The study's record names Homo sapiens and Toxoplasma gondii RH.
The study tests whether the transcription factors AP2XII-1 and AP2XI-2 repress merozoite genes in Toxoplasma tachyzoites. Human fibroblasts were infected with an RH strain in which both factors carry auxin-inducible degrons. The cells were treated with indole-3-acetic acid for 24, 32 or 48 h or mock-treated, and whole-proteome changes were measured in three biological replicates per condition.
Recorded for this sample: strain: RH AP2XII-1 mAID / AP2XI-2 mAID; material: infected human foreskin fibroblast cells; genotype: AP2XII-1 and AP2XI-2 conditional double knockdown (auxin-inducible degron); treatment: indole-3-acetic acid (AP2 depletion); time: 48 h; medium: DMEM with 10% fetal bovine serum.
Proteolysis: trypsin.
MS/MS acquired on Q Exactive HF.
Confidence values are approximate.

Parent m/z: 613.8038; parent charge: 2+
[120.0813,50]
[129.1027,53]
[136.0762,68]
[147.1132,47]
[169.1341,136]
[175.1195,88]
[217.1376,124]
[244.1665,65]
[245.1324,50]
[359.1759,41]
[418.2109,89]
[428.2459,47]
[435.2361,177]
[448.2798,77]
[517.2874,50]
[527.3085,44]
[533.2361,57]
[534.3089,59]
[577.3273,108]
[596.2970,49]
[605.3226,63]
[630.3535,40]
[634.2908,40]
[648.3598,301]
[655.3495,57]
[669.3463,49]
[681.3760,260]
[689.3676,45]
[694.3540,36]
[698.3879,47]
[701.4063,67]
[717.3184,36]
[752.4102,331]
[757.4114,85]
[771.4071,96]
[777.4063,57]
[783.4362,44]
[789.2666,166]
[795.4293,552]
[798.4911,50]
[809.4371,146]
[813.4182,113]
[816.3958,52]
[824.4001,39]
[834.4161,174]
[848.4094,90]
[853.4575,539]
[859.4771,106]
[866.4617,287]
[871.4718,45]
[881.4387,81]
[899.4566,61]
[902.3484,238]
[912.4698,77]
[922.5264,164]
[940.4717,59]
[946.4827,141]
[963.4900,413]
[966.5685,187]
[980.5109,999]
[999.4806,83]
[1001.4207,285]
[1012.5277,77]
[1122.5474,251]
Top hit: NMQTAFVPYR
Probability: 0.99
Competing matches: none in contention
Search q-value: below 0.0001 | Residues whose order the peaks leave open: N1-Q3, P8-Y9
Interpreted peaks:
[120.0813,50] [immonium F]
[129.1027,53] [?]
[136.0762,68] [immonium Y]
[147.1132,47] [?]
[169.1341,136] [?]
[175.1195,88] [y1]
[217.1376,124] [?]
[244.1665,65] [?]
[245.1324,50] [?]
[359.1759,41] [?]
[418.2109,89] [y3-NH3]
[428.2459,47] [?]
[435.2361,177] [y3]
[448.2798,77] [?]
[517.2874,50] [?]
[527.3085,44] [?]
[533.2361,57] [?]
[534.3089,59] [y4]
[577.3273,108] [?]
[596.2970,49] [?]
[605.3226,63] [?]
[630.3535,40] [?]
[634.2908,40] [?]
[648.3598,301] [?]
[655.3495,57] [?]
[669.3463,49] [?]
[681.3760,260] [y5]
[689.3676,45] [?]
[694.3540,36] [?]
[698.3879,47] [?]
[701.4063,67] [?]
[717.3184,36] [?]
[752.4102,331] [y6]
[757.4114,85] [?]
[771.4071,96] [?]
[777.4063,57] [?]
[783.4362,44] [?]
[789.2666,166] [?]
[795.4293,552] [?]
[798.4911,50] [?]
[809.4371,146] [?]
[813.4182,113] [?]
[816.3958,52] [?]
[824.4001,39] [?]
[834.4161,174] [?]
[848.4094,90] [?]
[853.4575,539] [y7]
[859.4771,106] [?]
[866.4617,287] [?]
[871.4718,45] [?]
[881.4387,81] [?]
[899.4566,61] [?]
[902.3484,238] [?]
[912.4698,77] [?]
[922.5264,164] [?]
[940.4717,59] [?]
[946.4827,141] [?]
[963.4900,413] [?]
[966.5685,187] [?]
[980.5109,999] [?]
[999.4806,83] [?]
[1001.4207,285] [?]
[1012.5277,77] [?]
[1122.5474,251] [?]